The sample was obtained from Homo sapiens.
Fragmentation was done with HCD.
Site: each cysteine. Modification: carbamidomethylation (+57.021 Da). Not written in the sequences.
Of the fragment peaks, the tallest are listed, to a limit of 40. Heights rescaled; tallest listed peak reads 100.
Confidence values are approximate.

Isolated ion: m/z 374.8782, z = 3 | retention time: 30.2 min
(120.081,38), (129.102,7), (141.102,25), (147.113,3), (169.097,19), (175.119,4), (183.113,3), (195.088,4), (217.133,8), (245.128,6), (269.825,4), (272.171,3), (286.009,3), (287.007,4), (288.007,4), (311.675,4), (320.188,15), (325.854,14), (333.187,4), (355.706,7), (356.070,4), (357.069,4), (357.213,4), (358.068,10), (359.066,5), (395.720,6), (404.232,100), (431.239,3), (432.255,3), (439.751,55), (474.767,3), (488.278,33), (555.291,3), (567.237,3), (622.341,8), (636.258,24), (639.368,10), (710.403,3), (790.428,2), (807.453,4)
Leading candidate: FPAPAPNRPR
Estimated confidence: 0.99
Next best: none found
Theoretical neutral mass: 1121.6094 Da | Precursor error: +3.0 ppm | Share of listed intensity explained: 80% | Protein: Sialidase-4 (NEU4, Q8WWR8) | Protein positions: 283-292 | Taxon: Homo sapiens | Observed mass: 1121.613 Da | Order not shown by the fragments: P6-R8
Annotation: 404.23 y7(2+), 439.75 y8(2+), 120.08 Imm-F, 488.28 y9(2+), 141.10 PA-CO internal, 169.10 PA internal, 320.19 y5(2+), 325.85 y9(3+), 639.37 y5, 622.34 y5-NH3, 217.13 a2, 355.71 y6(2+), 245.13 b2, 395.72 y7-NH3(2+), 269.83 y7(3+), 807.45 y7, 175.12 y1, 311.68 y5-NH3(2+), 272.17 y2, 710.40 y6, 431.24 y8-NH3(2+), 790.43 y7-NH3